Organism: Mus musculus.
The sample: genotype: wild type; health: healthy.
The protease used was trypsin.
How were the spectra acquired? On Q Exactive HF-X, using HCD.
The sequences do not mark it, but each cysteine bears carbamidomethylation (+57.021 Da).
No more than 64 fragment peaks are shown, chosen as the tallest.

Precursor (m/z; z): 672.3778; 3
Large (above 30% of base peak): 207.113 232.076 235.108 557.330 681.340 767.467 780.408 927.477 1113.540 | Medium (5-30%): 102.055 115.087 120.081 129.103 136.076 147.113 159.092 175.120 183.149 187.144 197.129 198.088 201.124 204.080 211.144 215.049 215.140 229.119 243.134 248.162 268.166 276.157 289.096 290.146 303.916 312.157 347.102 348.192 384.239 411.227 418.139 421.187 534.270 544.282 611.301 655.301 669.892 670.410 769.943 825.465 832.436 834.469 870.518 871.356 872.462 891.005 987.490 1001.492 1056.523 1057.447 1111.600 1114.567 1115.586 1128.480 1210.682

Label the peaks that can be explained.
147.113 is y1 | 276.157 is y2 | 557.330 is y5 | 670.410 is y6 | 767.467 is y7 | 384.239 is y7++ | 1111.600 is y10 | 1210.682 is y11 | 669.892 is y12++ | 769.943 is y14++ | 834.469 is y15++ | 891.005 is y16++ | 235.108 is b2 | 348.192 is b3 | 129.103 is y1-H2O | 825.465 is y15-H2O++ | 207.113 is a2 | 411.227 is internal PAIE | 102.055 is imm(E) | 120.081 is imm(F)

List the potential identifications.
* SFLESLKVNTEPLPAIEK - 99%
Another precursor seems to contribute: ACGEFVFLMDR/2 at m/z 672.81, with 175.120 is y1 | 232.076 is b2 | 289.096 is b3 | 290.146 is y2 | 418.139 is b4 | 421.187 is y3 | 534.270 is y4 | 681.340 is y5 | 780.408 is y6 | 927.477 is y7 | 1056.523 is y8 | 1113.540 is y9